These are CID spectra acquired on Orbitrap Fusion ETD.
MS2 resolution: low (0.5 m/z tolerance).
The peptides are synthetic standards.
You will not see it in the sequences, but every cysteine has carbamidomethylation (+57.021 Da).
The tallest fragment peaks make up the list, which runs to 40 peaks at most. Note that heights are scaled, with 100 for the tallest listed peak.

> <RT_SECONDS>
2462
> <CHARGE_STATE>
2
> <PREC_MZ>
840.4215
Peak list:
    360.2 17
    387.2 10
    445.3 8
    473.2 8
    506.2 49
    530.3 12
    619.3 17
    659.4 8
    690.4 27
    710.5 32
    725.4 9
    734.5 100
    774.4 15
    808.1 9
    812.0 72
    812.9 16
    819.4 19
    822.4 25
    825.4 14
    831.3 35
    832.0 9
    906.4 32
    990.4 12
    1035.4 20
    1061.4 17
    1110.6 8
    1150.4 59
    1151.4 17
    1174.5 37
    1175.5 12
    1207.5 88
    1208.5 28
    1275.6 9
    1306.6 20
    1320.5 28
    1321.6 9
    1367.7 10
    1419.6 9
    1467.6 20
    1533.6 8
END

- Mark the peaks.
  506.2 y4 | 619.3 y5 | 690.4 y6 | 819.4 y7 | 906.4 y8 | 1035.4 y9 | 1150.4 y10 | 1306.6 y12 | 1419.6 y13 | 710.5 y13 2+ | 530.3 b5 | 774.4 b7 | 990.4 b9 | 1061.4 b10 | 1174.5 b11 | 1275.6 b12 | 1533.6 b14 | 387.2 y3-H2O | 831.3 prec-H2O 2+ | 1151.4 y10 13C | 1175.5 b11 13C

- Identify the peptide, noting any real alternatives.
  IFLGVDESEALTEEK (prob. 0.99)

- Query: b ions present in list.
  b5, b7, b9, b10, b11, b12 and b14.

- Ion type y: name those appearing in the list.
  y4, y5, y6, y7, y8, y9, y10, y12 and y13.

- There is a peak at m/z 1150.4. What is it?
  The annotation at m/z 1150.4 is y10, which stands for the last 10 residues (DESEALTEEK), charge 1+.